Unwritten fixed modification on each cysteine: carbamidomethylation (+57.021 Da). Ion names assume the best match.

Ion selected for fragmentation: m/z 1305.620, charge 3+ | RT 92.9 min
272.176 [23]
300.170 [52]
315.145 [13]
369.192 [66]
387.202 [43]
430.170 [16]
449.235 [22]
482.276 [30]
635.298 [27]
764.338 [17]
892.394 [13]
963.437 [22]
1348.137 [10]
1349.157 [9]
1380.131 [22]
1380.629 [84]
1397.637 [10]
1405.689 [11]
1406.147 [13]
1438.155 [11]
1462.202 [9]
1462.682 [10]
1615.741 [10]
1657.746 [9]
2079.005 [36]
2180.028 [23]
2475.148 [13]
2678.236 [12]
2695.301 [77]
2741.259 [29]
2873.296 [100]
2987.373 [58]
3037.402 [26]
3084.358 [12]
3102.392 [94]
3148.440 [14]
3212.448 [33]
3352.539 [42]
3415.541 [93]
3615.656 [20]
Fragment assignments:
- a2, 272.176
- b2, 300.170
- internal WQ, 315.145
- b3-H2O, 369.192
- b3, 387.202
- internal WQD, 430.170
- y4, 449.235
- b4-H2O, 482.276
- y6, 635.298
- y7, 764.338
- y8, 892.394
- y9, 963.437
- y25-CH4SO(2+), 1348.137
- y25(2+), 1380.131
- y13-NH3, 1380.629
- y13, 1397.637
- y15, 1657.746
- y19, 2079.005
- y20, 2180.028
- y25-H2O, 2741.259
- y26, 2873.296
- y28-NH3, 3084.358
- y29-NH3, 3212.448
- y30, 3415.541
- y32, 3615.656
Call: LWSIWQDLNPTSFM[Oxidation]TPRPAPYSTFVAQEGESQSK
Confidence: 90%
Other candidates: none in contention
PTMs: oxidation on M14 | Formula: C177H260N44O55S | Calculated mass: 3913.8621 Da | Backbone bonds with an ion: 14 of 33 | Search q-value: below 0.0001 | Source protein: tyrosinase (SMACR_01459, A0A8S8ZTB1) | Location: 386-419 | Organism: Sordaria macrospora

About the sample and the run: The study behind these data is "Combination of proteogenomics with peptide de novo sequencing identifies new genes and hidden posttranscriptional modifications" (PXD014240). The sample was sourced from Sordaria macrospora. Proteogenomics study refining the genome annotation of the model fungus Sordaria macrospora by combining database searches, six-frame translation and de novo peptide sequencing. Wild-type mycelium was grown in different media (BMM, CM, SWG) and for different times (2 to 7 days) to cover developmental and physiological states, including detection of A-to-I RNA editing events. Conditions of this sample: strain: R19027 (wild type); genotype: wild type; genome: PRJNA391581; material: mycelium; time: 7 days; medium: BMM liquid medium; method: trypsin digestion, pH 8. Cleavage enzyme: trypsin.